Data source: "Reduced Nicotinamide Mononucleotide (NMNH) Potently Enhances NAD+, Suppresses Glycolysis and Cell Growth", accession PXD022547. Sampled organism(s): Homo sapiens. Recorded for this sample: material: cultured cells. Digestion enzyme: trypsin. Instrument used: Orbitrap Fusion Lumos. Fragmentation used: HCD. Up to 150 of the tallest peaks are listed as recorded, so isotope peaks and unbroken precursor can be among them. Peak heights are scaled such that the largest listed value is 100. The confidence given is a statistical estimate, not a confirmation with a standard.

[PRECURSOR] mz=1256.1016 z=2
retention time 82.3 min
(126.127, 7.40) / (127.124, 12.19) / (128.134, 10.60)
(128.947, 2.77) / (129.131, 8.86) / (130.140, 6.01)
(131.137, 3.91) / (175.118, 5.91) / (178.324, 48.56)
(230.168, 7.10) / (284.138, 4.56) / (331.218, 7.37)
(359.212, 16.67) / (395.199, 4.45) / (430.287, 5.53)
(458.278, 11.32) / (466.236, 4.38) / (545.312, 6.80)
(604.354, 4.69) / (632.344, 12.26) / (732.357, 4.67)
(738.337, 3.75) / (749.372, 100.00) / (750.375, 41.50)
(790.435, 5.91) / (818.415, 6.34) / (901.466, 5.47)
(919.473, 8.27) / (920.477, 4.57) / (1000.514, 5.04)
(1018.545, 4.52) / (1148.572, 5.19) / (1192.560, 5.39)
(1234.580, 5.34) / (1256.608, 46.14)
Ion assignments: 175.118 is y1 | 395.199 is y3 | 466.236 is y4 | 749.372 is y6 | 1192.560 is y10 | 359.212 is b1 | 458.278 is b2 | 545.312 is b3 | 632.344 is b4 | 818.415 is b5 | 919.473 is b6 | 1018.545 is b7 | 732.357 is y6-NH3 | 738.337 is y13-H2O++ | 901.466 is b6-H2O | 1000.514 is b7-H2O | 331.218 is a1 | 430.287 is a2 | 284.138 is internal PW | 230.168 is tag ion | 126.127 is reporter ion | 127.124 is reporter ion | 128.134 is reporter ion | 129.131 is reporter ion | 130.140 is reporter ion | 131.137 is reporter ion | 750.375 is y6 iso1 | 920.477 is b6 iso1
Possible peptides:
1. [TMT6plex]-EVSSWTVEGDINTDPWAGYR - almost certain
Monoisotopic mass: 2510.1917 Da
Explained intensity: 73%
Protein: Methionine aminopeptidase 1 (METAP1, P53582)
Location: 63-82
Protein's organism: Homo sapiens
Neutral mass: 2510.189 Da